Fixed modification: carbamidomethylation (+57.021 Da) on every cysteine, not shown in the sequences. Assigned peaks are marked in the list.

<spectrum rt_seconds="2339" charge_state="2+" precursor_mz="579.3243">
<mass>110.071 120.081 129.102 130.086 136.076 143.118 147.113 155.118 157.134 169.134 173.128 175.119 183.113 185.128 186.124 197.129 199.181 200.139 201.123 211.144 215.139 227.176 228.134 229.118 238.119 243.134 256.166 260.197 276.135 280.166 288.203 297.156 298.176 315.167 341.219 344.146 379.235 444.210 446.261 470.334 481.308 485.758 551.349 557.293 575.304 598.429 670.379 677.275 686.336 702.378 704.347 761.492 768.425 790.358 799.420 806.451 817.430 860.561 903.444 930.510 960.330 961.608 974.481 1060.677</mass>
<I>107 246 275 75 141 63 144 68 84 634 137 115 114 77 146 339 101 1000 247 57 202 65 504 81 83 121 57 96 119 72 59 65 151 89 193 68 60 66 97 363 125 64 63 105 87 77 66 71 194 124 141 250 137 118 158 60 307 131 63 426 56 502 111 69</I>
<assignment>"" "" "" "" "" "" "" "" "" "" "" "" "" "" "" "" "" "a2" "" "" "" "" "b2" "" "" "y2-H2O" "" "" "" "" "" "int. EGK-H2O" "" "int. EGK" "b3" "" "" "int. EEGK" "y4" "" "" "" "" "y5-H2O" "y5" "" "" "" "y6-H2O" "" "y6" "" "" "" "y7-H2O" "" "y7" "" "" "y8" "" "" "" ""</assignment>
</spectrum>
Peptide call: NIILEEGKEI (99%)
Chemical formula: C51H88N12O18
Precursor error: +0.1 ppm
Intensity explained: 35%
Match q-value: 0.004
Protein: Cofilin-1 (CFL1, P23528)
Precursor neutral mass: 1156.634 Da
Cleavage: one end was not made by the enzyme
Order not fixed by the main ion series: N1-I2, G7-I10

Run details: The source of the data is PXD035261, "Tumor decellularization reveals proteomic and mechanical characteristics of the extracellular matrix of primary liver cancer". Origin (species): Homo sapiens. The peptides result from digestion with trypsin. Instrument = Orbitrap Fusion Lumos; fragmentation = HCD.